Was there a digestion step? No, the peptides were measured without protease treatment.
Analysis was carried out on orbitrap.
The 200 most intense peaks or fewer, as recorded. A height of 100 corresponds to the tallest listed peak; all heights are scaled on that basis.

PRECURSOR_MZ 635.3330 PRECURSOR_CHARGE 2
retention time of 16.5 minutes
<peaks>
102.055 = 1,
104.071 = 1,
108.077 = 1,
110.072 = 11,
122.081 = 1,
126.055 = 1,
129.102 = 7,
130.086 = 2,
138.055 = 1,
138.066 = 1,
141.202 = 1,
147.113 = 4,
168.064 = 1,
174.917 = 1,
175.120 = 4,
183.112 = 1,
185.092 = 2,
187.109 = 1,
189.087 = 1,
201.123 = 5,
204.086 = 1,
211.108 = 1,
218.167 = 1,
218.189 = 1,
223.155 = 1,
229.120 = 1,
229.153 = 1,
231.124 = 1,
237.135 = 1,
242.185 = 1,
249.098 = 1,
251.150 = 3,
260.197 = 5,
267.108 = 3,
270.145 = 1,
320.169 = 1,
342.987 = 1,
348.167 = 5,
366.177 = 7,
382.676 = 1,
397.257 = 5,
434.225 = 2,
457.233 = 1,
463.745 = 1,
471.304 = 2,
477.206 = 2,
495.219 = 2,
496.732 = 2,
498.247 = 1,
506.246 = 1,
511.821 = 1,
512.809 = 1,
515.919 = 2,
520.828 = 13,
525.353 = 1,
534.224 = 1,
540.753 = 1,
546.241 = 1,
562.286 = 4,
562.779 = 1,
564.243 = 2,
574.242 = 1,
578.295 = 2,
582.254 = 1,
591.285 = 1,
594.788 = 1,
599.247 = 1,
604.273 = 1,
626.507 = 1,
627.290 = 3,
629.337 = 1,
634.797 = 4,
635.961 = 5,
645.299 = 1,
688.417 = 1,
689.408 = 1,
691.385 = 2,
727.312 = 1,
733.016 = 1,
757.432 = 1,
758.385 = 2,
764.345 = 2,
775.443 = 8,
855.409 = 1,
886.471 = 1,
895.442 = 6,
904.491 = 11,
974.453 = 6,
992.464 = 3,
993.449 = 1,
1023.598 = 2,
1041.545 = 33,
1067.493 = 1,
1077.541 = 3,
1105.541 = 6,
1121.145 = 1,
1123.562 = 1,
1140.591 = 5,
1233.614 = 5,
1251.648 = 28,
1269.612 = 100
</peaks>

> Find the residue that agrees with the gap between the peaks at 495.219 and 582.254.
That is a gap of 87.035, so it matches serine (S) (residue mass 87.032).

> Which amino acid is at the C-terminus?
That is lysine (K).

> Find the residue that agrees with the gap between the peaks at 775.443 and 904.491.
A gap of 129.048 fits glutamate (E), residue mass 129.043.

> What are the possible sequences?
EVHESYKHLK (99%)

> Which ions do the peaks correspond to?
102.06 = a1, 110.07 = immonium H, 129.10 = y1-H2O, 130.09 = y1-NH3, 147.11 = y1, 201.12 = a2, 211.11 = b2-H2O, 229.12 = b2, 242.19 = y2-H2O, 260.20 = y2, 348.17 = b3-H2O, 366.18 = b3, 397.26 = y3, 477.21 = b4-H2O, 495.22 = b4, 496.73 = b8-H2O 2+, 525.35 = y4, 562.29 = b9 2+, 564.24 = b5-H2O, 582.25 = b5, 688.42 = y5, 727.31 = b6-H2O, 757.43 = y6-H2O, 775.44 = y6, 855.41 = b7-H2O, 886.47 = y7-H2O, 904.49 = y7, 992.46 = b8-H2O, 993.45 = b8-NH3, 1041.55 = y8, 1105.54 = b9-H2O, 1123.56 = b9

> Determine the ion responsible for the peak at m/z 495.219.
m/z 495.219 is assigned as b4, that is, the first 4 residues (EVHE), charge 1+.

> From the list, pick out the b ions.
b2, b3, b4, b5 and b9.